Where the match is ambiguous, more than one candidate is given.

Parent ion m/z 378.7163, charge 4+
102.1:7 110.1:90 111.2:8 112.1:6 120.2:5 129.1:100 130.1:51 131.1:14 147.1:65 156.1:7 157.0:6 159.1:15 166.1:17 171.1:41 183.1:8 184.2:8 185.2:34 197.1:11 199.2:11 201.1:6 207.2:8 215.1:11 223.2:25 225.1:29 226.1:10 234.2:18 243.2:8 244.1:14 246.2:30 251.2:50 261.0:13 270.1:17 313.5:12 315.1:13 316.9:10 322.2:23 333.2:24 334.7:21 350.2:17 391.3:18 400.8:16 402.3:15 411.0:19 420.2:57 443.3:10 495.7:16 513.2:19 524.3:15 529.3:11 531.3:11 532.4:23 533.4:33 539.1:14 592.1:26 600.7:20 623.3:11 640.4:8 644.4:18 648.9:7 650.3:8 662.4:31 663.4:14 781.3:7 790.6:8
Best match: VVLHSADKELSSVK, 99%
Modifications: none; Chemical formula: C66H114N18O22; Mass error: +0.4 ppm; Bonds covered: 9 of 13; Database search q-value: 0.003
Ions assigned: 110.1 immonium H, 129.1 y1-H2O, 147.1 y1, 171.1 a2, 199.2 b2, 246.2 y2, 333.2 y3, 420.2 y4, 532.4 y10++, 533.4 y5, 644.4 y6-H2O, 662.4 y6, 663.4 y6 isotope, 790.6 y7

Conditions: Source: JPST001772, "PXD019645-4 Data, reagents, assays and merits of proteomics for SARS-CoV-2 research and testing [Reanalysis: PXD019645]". Cleavage enzyme: trypsin. Spectrometer: Orbitrap Fusion Lumos. Low-resolution MS/MS; allow 0.5 m/z on fragment masses.